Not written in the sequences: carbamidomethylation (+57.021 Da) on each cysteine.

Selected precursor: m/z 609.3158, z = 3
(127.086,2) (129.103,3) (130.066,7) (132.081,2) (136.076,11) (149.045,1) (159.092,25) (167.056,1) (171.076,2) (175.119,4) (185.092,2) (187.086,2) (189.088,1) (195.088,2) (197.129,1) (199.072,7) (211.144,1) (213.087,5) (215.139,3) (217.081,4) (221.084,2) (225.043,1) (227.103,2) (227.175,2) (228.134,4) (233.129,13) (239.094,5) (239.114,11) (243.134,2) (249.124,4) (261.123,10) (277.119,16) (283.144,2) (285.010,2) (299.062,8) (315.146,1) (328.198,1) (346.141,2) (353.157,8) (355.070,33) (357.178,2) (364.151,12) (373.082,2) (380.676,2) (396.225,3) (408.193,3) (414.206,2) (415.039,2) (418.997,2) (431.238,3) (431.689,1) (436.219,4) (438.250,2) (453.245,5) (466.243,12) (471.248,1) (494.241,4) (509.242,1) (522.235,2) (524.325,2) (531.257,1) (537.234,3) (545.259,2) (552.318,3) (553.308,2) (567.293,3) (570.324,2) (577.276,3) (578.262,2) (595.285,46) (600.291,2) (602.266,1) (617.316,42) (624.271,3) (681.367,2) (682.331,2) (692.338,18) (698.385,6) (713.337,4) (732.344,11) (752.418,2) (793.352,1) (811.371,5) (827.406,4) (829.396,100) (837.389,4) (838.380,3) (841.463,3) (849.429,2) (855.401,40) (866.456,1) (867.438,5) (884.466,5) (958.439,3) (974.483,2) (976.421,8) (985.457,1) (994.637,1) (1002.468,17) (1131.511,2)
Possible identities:
- EIK[Carbamyl]GVQWIPDWGQAR	0.65
- [Carbamyl]-EIKGVQWIPDWGQAR	0.25
The site of the modification is ambiguous.
Source protein: Isoleucine--tRNA ligase (ileS, A0A7H8U9I7)
Protein positions: 437-451
Species: Enterobacter cloacae
Precursor neutral mass: 1824.926 Da
Fragment matches (best match): 159.092 [W immonium], 175.119 [y1+], 215.139 [a2+], 243.134 [b2+], 328.198 [internal K[Carbamyl]GV], 396.225 [b3-H2O+], 414.206 [y4-NH3+], 431.238 [y4+], 453.245 [b4-H2O+], 552.318 [b5-H2O+], 570.324 [b5+], 600.291 [y5-NH3+], 617.316 [y5+], 698.385 [b6+], 732.344 [y6+], 829.396 [y7+], 866.456 [b7-H2O+], 867.438 [b7-NH3+], 884.466 [b7+]

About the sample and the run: The biological material was derived from Enterobacter cloacae. Proteins were cut into peptides with trypsin. The instrument in this experiment was Q Exactive Plus. Fragments with a clear isotope pattern were recalculated as singly charged ions.